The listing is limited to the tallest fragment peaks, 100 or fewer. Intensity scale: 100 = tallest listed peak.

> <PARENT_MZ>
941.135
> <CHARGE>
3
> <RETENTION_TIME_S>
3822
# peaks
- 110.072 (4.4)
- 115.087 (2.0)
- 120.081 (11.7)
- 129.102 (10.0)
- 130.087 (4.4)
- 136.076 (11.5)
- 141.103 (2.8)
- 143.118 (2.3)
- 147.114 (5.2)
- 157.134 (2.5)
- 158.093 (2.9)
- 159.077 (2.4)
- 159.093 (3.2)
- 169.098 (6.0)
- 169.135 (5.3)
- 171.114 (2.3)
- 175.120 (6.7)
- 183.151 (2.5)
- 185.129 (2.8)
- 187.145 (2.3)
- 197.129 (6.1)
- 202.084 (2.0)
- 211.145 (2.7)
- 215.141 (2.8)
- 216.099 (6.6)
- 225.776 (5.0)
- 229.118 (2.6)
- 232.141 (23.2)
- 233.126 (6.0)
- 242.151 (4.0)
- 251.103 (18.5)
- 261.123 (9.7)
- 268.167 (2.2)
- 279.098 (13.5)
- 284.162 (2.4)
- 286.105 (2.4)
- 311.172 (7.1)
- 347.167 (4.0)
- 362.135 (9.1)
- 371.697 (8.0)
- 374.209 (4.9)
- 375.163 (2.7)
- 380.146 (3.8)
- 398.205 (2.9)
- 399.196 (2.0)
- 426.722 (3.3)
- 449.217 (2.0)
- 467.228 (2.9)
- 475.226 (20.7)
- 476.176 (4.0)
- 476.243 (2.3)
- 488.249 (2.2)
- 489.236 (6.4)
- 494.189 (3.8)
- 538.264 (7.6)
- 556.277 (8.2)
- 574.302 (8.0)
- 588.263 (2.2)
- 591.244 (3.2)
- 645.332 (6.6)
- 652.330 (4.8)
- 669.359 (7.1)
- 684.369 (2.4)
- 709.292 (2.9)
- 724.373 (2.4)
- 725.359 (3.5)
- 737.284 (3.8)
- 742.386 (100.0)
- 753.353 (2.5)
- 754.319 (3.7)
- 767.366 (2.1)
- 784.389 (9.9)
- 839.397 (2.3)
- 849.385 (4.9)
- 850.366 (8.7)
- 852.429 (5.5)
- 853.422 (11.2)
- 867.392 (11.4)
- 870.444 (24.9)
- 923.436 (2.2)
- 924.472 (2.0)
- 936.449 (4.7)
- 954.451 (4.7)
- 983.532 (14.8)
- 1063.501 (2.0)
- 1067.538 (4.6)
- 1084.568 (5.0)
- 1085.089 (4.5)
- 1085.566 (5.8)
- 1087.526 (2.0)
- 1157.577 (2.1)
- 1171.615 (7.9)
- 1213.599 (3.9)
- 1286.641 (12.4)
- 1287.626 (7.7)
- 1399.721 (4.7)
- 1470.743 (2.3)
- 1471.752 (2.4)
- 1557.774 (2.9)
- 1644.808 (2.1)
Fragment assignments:
imm(Y)	136.08
int PA-CO	141.10
int AV-CO	143.12
int AI-CO	157.13
y1-NH3	158.09
int SA	159.08
int PA	169.10
int PV-CO	169.14
int AV	171.11
y1	175.12
int LP-CO	183.15
int AI	185.13
int TL-CO	187.15
int PV	197.13
int NS	202.08
int LP	211.15
int TL	215.14
int TN	216.10
int ID	229.12
y2	232.14
int LQ	242.15
a2	251.10
int PY	261.12
int PAV	268.17
b2	279.10
int PVN	311.17
y3	347.17
b3-H2O	362.14
y8(2+)	371.70
int PYL	374.21
b3	380.15
int PVNS	398.21
y9-H2O(2+)	426.72
y5	475.23
b4-H2O	476.18
int NPYL	488.25
b4	494.19
y6-H2O	556.28
y6	574.30
b5	591.24
y7	645.33
int PYLPVN	684.37
y8-H2O	724.37
y8-NH3	725.36
b6-NH3	737.28
y8	742.39
b6	754.32
a7	839.40
b7-H2O	849.39
b7-NH3	850.37
y9-H2O	852.43
y9-NH3	853.42
b7	867.39
y9	870.44
y10	983.53
b9	1063.50
y11-NH3	1067.54
y11	1084.57
y11 13C	1085.57
y12	1171.62
y13	1286.64
y14	1399.72
y15	1470.74
y15 13C	1471.75
y16	1557.77
y17	1644.81
Rank 1: DYTNPYLPVNSSAIDSTLQPAVGADGR [0.90]
Chemical formula: C122H189N33O44
Intensity explained: 77%
Stretches of unproven order: D1-Y2, P8-V9, G23-A24

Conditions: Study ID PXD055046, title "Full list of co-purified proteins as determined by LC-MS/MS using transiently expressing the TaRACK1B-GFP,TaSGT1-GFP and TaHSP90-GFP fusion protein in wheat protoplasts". Sampled organism(s): Triticum aestivum. Sample details: material: protoplasts; genotype: transient expression of TaSGT1-GFP; treatment: bait TaSGT1-GFP; time: 16 h after transfection; extract: immunoprecipitation eluate. The protease used was trypsin. The spectra were recorded with HCD fragmentation.